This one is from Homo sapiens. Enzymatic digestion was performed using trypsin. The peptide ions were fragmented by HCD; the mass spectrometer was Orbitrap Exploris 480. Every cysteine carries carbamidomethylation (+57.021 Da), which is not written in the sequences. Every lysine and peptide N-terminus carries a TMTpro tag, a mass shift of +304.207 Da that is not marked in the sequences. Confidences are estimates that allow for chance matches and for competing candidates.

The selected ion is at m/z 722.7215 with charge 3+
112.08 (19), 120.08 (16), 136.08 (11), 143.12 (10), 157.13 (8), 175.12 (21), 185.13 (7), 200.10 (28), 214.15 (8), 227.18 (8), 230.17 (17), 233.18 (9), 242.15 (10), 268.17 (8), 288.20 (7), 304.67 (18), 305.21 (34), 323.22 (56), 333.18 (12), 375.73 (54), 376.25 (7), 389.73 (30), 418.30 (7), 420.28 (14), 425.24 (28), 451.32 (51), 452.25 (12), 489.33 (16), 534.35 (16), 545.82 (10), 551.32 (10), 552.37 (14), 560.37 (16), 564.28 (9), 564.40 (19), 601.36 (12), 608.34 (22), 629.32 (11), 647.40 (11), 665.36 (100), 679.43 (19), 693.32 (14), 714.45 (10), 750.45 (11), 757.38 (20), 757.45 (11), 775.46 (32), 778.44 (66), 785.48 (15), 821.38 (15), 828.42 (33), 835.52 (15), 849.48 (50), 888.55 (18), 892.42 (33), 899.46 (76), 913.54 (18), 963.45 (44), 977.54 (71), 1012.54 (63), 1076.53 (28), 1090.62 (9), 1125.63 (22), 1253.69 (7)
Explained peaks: 665.36 b4 | 899.46 y8-64 | 977.54 b7 | 778.44 b5 | 1012.54 y9-64 | 849.48 b6 | 963.45 y8 | 305.21 whole tag | 828.42 y7-64 | 892.42 y7 | 1076.53 y9 | 608.34 b3 | 1125.63 y10-64 | 175.12 y1 | 757.38 y6-64 | 913.54 b7-64 | 785.48 b6-64 | 821.38 y6 | 693.32 y5 | 452.25 b1 | 601.36 b4-64 | 629.32 y5-64 | 750.45 a5 | 242.15 int GIA | 551.32 b2 | 714.45 b5-64 | 564.28 y4 | 1090.62 b8 | 1253.69 y11-64 | 288.20 y2
Potential peptides: {"M(+15.99)VGGIAQIIAAQEEM(+15.99)LR": 0.99}
Modifications: oxidation on M1 and oxidation on M15 | Molecular formula: C86[13C]7H161N23[15N]2O29S2 | Theoretical neutral mass: 2165.1509 Da | Protein match: Talin-1 (TLN1, Q9Y490) | Residues: 2494-2510 | Neutral mass: 2165.143 Da